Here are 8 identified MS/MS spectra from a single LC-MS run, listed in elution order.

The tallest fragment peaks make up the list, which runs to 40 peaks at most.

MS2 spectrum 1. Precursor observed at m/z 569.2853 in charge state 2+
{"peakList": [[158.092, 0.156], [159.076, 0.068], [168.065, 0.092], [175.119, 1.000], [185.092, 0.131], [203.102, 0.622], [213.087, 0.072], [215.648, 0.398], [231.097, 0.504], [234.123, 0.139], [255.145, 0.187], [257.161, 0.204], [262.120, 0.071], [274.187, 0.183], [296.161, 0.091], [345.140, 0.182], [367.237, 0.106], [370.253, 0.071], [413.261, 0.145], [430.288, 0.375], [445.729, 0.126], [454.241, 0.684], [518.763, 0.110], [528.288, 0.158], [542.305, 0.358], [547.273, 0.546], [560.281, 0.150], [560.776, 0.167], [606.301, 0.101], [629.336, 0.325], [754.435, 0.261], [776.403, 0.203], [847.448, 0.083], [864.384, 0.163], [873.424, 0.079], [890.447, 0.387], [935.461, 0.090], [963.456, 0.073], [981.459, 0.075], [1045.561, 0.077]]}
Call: TENFTDRVR
Confidence in the match: 99%
Mods: none; Protein: Quinone oxidoreductase, putative (SPO0232, Q5LX26); Neutral mass: 1136.556 Da
Annotation:
175.119: y1
454.241: y7 2+
203.102: a2
231.097: b2
890.447: y7-NH3
430.288: y3
629.336: y5-NH3
257.161: y2-NH3
776.403: y6-NH3
274.187: y2
345.140: b3
560.776: precursor-NH3 2+
864.384: b7
528.288: y4-NH3
158.092: y1-NH3
560.281: precursor-H2O 2+
413.261: y3-NH3
234.123: int(NF-CO)
445.729: y7-NH3 2+
518.763: y8 2+
935.461: a8
963.456: b8
213.087: b2-H2O
262.120: int(NF)

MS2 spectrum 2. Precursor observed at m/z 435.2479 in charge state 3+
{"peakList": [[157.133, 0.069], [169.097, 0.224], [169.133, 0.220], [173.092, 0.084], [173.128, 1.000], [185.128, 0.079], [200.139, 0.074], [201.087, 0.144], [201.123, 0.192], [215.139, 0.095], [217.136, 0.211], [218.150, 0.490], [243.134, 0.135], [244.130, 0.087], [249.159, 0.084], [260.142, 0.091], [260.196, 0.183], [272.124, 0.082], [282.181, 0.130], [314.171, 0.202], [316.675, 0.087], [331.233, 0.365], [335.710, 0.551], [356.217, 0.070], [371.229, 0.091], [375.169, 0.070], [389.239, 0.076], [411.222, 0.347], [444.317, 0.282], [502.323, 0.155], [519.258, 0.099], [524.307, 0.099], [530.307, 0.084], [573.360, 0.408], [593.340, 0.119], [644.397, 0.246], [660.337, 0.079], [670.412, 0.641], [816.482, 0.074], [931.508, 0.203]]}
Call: IMKDTAAEILAK
Confidence in the match: 99%
Mods: none; Protein: Phosphoglycerate kinase (pgk, Q5LR94); Neutral mass: 1302.722 Da
Annotation:
218.150: y2
573.360: y5
331.233: y3
444.317: y4
644.397: y6
217.136: a2
931.508: y9
314.171: int(AEI)
201.123: y2-NH3
244.130: int(TAA)
530.307: y10 2+
272.124: int(AAE)
660.337: b6
200.139: y2-H2O
816.482: y8
356.217: int(EIL)
375.169: int(MKD)

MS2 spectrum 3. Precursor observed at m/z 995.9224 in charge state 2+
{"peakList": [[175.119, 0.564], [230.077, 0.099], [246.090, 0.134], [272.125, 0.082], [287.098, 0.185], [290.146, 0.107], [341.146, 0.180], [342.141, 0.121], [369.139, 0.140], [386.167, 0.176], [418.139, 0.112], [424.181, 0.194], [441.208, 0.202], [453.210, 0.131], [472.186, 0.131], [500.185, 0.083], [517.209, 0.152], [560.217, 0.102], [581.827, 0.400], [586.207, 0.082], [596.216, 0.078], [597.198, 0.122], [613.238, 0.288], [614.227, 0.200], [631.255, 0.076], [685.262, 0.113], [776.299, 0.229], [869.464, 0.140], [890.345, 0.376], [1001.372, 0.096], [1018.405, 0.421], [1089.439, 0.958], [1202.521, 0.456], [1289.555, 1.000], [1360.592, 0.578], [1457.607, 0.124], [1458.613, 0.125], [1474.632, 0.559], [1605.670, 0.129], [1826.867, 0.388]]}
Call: VGDNMNASLAQNYC[+57.0215]YDR
Confidence in the match: 99%
Mods: carbamidomethylation on C14; Protein: Uncharacterized protein (SPO3652, Q5LMB1); Neutral mass: 1989.830 Da
Annotation:
1289.555: y10
1089.439: y8
1360.592: y11
175.119: y1
1474.632: y12
1202.521: y9
1018.405: y7
890.345: y6
613.238: y4
776.299: y5
614.227: b6-NH3
287.098: int(GDN)
386.167: b4
517.209: b5
369.139: b4-NH3
246.090: int(NM)
453.210: y3
1605.670: y13
1458.613: y12-NH3 13C
1457.607: y12-NH3
685.262: b7-NH3
418.139: int(GDNM)
290.146: y2
230.077: int(DN)
1001.372: y7-NH3
500.185: b5-NH3
272.125: b3
596.216: y4-NH3
631.255: b6

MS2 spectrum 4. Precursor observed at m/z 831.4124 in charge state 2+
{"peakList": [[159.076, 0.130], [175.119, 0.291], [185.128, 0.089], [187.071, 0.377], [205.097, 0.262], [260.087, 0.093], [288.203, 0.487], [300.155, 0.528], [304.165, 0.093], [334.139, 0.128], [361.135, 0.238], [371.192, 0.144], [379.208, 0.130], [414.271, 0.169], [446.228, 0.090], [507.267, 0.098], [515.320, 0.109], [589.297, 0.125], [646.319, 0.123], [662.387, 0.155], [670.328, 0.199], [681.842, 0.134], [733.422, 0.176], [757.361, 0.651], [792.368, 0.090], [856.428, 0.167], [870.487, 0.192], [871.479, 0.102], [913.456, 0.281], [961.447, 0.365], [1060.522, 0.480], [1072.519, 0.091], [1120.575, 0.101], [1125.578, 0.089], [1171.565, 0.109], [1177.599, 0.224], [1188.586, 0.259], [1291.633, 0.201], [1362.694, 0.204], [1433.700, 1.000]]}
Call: DALANGSYHAFTGPLK
Confidence in the match: 90%
Mods: none; Protein: Bmp family protein (SPO0648, Q5LVQ2); Neutral mass: 1660.810 Da
Annotation:
300.155: b3
187.071: b2
1177.599: y11
1291.633: y12
870.487: y8
733.422: y7
414.271: y4
662.387: y6
371.192: b4
681.842: y13 2+
159.076: a2
589.297: y11 2+
646.319: y12 2+
515.320: y5
1120.575: y10

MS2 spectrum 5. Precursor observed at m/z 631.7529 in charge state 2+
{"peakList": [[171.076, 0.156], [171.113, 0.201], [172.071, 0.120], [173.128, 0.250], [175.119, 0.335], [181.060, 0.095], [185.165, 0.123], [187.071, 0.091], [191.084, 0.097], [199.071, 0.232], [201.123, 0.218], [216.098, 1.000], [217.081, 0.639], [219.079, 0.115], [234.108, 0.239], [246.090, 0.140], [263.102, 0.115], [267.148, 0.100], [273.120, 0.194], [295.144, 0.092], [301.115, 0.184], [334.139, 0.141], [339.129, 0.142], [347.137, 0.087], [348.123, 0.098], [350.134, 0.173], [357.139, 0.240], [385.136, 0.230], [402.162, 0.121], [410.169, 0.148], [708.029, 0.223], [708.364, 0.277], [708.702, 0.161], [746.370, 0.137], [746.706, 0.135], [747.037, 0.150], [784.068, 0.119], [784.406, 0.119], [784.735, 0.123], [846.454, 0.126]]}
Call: TNGEFFDSMNT
Confidence in the match: 90%
Mods: none; Protein: Transcription termination factor Rho (rho, Q5LLM8); Neutral mass: 1261.491 Da
Annotation:
216.098: b2
217.081: y2-NH3
234.108: y2
199.071: b2-NH3
385.136: b4-NH3
273.120: b3
301.115: int(NGE)
350.134: int(FDS)
410.169: int(FFD)
334.139: int(GEF)
402.162: b4
348.123: y3-NH3
347.137: y3-H2O

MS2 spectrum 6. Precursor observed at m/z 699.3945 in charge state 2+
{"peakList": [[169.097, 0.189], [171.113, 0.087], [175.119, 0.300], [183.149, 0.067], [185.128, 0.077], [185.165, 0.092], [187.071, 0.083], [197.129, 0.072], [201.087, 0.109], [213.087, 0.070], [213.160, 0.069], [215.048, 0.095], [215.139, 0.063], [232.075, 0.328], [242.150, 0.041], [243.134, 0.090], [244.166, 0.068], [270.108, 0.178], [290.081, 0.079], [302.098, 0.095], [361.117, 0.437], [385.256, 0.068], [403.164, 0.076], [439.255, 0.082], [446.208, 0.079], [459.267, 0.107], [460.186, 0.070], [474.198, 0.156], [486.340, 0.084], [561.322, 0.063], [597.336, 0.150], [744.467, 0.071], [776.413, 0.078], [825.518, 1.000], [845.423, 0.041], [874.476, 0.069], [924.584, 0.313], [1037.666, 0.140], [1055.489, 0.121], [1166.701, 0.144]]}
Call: AC[+57.0215]EIVPLEVIVR
Confidence in the match: 99%
Mods: carbamidomethylation on C2; Protein: Phosphoribosylaminoimidazole-succinocarboxamide synthase (purC, Q5LS81); Neutral mass: 1396.774 Da
Annotation:
825.518: y7
361.117: b3
232.075: b2
924.584: y8
175.119: y1
474.198: b4
1166.701: y10
1037.666: y9
185.165: int(IV-CO)
243.134: int(EI)
486.340: y4
439.255: int(EIVP)
290.081: int(C[+57.0215]E)
446.208: a4
403.164: int(C[+57.0215]EI)
197.129: int(VP)
213.160: int(IV)
215.139: int(EI-CO)

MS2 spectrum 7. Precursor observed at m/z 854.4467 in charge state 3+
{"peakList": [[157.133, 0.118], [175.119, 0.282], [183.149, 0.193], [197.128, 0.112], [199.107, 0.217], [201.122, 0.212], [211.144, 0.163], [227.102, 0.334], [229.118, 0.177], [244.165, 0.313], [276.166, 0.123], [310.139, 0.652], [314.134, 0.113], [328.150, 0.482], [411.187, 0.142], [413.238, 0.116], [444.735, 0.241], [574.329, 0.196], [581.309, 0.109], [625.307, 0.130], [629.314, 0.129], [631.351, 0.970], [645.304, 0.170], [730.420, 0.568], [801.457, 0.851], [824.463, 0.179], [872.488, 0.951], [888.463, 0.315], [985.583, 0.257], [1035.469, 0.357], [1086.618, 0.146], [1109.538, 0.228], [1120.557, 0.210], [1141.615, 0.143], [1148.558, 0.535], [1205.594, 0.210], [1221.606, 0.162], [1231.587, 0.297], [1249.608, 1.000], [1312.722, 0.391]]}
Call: EEYVRGETAITPETLAAVGNALTR
Confidence in the match: 99%
Mods: none; Protein: 2-oxoglutarate dehydrogenase E1 component (sucA, Q5LXC7); Neutral mass: 2560.318 Da
Annotation:
1249.608: b11
631.351: y6
872.488: y9
801.457: y8
310.139: int(TPE-H2O)
730.420: y7
1148.558: b10
328.150: int(TPE)
1312.722: y13
1035.469: b9
227.102: int(PE)
1231.587: b11-H2O
175.119: y1
985.583: y10
199.107: int(TP)
1120.557: a10
574.329: y5
1221.606: a11
1086.618: y11
625.307: b11 2+
276.166: y2

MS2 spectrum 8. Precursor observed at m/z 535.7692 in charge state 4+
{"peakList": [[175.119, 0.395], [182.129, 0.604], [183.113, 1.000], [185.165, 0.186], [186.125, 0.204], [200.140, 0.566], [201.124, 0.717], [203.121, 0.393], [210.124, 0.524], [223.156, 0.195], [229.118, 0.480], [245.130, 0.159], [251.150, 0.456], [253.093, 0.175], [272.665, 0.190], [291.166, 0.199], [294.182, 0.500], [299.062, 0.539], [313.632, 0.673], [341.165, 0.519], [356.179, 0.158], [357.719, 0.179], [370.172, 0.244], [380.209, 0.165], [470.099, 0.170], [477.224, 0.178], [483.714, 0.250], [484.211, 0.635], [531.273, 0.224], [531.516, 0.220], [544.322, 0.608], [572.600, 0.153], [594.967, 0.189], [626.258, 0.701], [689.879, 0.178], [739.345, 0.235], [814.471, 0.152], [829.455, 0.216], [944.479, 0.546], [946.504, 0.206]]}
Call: QVMPFEHDLVDDGIHLFK
Confidence in the match: 90%
Mods: none; Protein: NDP-polyphosphate phosphotransferase 3 (SPO1727, Q5LSN8); Neutral mass: 2139.048 Da
Annotation:
626.258: int(PFEHD)
544.322: y4
200.140: a2
944.479: y8
210.124: b2-H2O
341.165: b3-H2O
294.182: y2
483.714: b8-H2O 2+
531.273: precursor-H2O 4+
531.516: precursor-NH3 4+
829.455: y7
272.665: y4 2+
357.719: y6 2+

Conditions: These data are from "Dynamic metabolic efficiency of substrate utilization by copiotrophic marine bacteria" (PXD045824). Species in the dataset: Alteromonas macleodii and Ruegeria pomeroyi DSS-3. Sample conditions: strain: DSS-3; material: cells; medium: acetate. Proteins were cut into peptides with trypsin. The mass spectrometer was Orbitrap Fusion.